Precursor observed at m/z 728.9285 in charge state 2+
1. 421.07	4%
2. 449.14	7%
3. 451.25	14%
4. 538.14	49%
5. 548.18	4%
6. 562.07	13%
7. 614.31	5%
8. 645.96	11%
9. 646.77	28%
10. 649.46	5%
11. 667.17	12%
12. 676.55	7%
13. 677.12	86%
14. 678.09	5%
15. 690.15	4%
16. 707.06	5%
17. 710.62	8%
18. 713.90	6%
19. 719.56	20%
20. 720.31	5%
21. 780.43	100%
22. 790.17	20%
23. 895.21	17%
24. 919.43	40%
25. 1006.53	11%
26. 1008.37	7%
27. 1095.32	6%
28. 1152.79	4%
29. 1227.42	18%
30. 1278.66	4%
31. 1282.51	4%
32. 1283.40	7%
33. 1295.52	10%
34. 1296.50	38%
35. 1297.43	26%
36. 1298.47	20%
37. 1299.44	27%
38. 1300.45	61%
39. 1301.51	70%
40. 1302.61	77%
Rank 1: (tmtpro)-GSLDLESK(tmtpro)
Probability: 99%
Chemical formula: C51[13C]14H111N11[15N]4O21
Theoretical neutral mass: 1455.8430 Da
Mass error: -0.4 ppm
Share of listed intensity explained: 48%
Bond coverage: 7 of 7
Assignments: [(780.43, "y4"), (677.12, "b4"), (538.14, "y2"), (919.43, "b6"), (719.56, "parent-H2O++"), (790.17, "b5"), (895.21, "y5"), (451.25, "y1"), (562.07, "b3"), (667.17, "y3"), (1006.53, "b7"), (1008.37, "y6"), (449.14, "b2"), (1095.32, "y7"), (678.09, "b4 isotope"), (421.07, "a2"), (548.18, "y7++")]

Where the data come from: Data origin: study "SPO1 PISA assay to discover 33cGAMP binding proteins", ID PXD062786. Organism of origin: Bacillus phage SPO1. The sample: material: phage-infected cell lysate; extract: soluble protein after heat treatment (PISA); multiplexed conditions: buffer control, 3′3′-cGAMP 200 µM, 3′3′-cGG 200 µM; heat gradient 48–58 °C. Proteolytic enzyme: trypsin. Mass spectrometer: Orbitrap Eclipse. Fragmentation method: CID. The fragment scans are low resolution (about ±0.5 m/z).